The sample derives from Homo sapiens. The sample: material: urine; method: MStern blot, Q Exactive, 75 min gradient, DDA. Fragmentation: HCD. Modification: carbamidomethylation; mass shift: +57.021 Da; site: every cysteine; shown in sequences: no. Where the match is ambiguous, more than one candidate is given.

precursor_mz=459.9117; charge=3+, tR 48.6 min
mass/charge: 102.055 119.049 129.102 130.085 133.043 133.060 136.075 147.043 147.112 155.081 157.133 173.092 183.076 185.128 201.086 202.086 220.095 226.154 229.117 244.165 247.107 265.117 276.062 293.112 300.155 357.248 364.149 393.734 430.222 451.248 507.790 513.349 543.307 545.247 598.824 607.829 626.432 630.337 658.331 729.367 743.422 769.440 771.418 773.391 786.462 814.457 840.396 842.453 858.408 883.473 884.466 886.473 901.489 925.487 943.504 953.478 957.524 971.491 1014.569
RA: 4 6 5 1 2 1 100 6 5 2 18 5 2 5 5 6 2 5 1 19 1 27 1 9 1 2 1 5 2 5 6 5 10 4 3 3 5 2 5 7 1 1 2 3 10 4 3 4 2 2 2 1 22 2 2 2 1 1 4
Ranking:
1. YEALDCLRIPK, 0.99
Formula: C61H100N16O18S
Precursor error: +0.8 ppm
Protein match: Alpha-1-acid glycoprotein 1 (ORM1, P02763)
Protein's organism: Homo sapiens
Order taken from the database: none
Matched peaks:
m/z 102.06: imm. E
m/z 129.10: y1-18
m/z 130.09: y1-17
m/z 133.04: imm. C(cam)
m/z 136.08: imm. Y
m/z 147.11: y1
m/z 157.13: internal AL-28
m/z 173.09: internal EA-28
m/z 183.08: internal EA-18
m/z 185.13: internal AL
m/z 201.09: internal EA
m/z 226.15: y2-18
m/z 229.12: internal LD
m/z 244.17: y2
m/z 265.12: a2
m/z 276.06: internal DC
m/z 293.11: b2
m/z 300.16: internal ALD
m/z 357.25: y3
m/z 364.15: b3
m/z 393.73: y6^2
m/z 430.22: internal CLR
m/z 451.25: y7^2
m/z 507.79: y8^2
m/z 513.35: y4
m/z 543.31: y9^2
m/z 545.25: internal DCLR
m/z 598.82: y10-18^2
m/z 607.83: y10^2
m/z 626.43: y5
m/z 769.44: y6-17
m/z 786.46: y6
m/z 883.47: y7-18
m/z 884.47: y7-17
m/z 901.49: y7
m/z 1014.57: y8